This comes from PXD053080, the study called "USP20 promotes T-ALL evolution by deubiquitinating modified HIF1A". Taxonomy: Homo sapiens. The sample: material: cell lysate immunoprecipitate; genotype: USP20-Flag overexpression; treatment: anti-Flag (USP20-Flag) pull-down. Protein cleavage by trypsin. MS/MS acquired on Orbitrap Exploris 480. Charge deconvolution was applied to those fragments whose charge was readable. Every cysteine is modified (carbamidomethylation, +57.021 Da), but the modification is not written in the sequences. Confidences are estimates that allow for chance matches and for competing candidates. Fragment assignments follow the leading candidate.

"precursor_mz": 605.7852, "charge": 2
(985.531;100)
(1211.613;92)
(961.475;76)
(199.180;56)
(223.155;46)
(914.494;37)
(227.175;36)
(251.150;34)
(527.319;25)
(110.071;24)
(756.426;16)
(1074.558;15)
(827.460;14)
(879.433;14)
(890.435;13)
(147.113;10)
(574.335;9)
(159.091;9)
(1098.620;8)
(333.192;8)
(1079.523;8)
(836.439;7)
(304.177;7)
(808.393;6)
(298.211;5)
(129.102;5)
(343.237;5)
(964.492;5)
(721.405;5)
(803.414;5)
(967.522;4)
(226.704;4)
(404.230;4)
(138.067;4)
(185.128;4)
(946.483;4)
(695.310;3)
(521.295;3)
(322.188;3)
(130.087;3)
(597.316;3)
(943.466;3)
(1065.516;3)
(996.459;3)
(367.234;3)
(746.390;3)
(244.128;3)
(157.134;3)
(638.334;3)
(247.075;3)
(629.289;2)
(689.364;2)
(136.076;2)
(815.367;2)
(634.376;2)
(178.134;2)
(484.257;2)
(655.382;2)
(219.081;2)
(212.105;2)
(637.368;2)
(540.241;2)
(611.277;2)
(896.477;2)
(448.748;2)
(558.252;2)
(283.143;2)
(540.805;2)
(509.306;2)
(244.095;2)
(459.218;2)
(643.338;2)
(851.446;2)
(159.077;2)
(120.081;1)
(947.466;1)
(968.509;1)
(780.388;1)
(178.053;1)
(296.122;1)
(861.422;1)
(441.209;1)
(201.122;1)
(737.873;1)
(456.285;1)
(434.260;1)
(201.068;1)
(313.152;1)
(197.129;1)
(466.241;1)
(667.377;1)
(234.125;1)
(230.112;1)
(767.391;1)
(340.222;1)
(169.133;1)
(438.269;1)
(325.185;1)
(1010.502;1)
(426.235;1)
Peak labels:
147.113 y1+
434.260 y4+
521.295 y5+
634.376 y6+
721.405 y7+
836.439 y8+
964.492 y9+
1079.523 y10+
247.075 b2+
129.102 y1-H2O+
130.087 y1-NH3+
946.483 y9-H2O+
947.466 y9-NH3+
219.081 a2+
Plausible peptides:
1. MDQDSLSSSLK [fairly confident]
Modifications: none
Chemical formula: C48H83N13O21S
Precursor mass error: +0.9 ppm
Explained intensity: 7%
Backbone bonds with an ion: 8 of 10
Organism: Homo sapiens
Observed mass: 1209.556 Da
Residues the ladder does not order: S8-L10